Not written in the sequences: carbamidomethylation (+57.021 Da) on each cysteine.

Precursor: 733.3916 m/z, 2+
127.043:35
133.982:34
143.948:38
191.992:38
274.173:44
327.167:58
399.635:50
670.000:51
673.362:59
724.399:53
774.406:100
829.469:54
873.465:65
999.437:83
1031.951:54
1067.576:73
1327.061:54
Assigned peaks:
* 673.362 = y6
* 774.406 = y7 +T
* 873.465 = y8 +V
* 1067.576 = y10 +GH
* 724.399 = precursor-H2O++
Rank 1: VAIDGHVTDGLVNR
Conf.: 90%
Close rivals: none in contention
Modifications: none | Chemical formula: C62H104N20O21 | Calculated monoisotopic mass: 1464.7685 Da | Precursor mass error: +0.1 ppm | Protein match: Anaerobic glycerol-3-phosphate dehydrogenase subunit B (glpB, A0A0D8FSA9) | Measured neutral mass: 1464.769 Da

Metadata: The sample was taken from Ferrimicrobium acidiphilum DSM 19497. Sample conditions: strain: DSM 19497; material: cells. Peptides were generated by digestion with trypsin. Measured on Orbitrap Fusion (HCD).